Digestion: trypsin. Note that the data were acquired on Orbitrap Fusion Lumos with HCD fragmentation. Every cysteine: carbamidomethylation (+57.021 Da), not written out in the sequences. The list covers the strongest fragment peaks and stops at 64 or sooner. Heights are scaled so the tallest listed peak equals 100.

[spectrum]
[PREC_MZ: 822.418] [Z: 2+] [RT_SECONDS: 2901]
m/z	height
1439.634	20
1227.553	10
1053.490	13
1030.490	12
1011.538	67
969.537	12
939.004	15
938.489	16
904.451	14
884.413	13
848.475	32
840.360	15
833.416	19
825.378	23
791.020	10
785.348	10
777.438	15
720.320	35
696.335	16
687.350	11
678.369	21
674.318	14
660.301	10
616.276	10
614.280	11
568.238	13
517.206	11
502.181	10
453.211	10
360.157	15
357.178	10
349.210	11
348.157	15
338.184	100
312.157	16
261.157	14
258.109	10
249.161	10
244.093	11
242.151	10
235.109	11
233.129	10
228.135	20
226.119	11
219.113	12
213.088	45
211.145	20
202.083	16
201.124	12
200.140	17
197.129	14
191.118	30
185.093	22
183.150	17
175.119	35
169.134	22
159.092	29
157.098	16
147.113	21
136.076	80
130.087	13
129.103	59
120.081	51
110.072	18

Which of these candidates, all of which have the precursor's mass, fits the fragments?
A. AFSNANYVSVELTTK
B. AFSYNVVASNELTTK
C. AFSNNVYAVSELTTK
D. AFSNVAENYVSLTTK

Candidate C. The b and y ions that match come to 5 for A, 4 for B, 7 for C and 3 for D.

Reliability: secure, 99%
Labelled peaks: {"y1": 147.11, "y3": 349.21, "y6": 678.37, "y7": 777.44, "y8": 848.48, "y9": 1011.54, "b2": 219.11, "y1-H2O": 129.10, "y1-NH3": 130.09, "b5-NH3": 517.21, "b6-NH3": 616.28, "a2": 191.12, "immonium F": 120.08, "immonium Y": 136.08}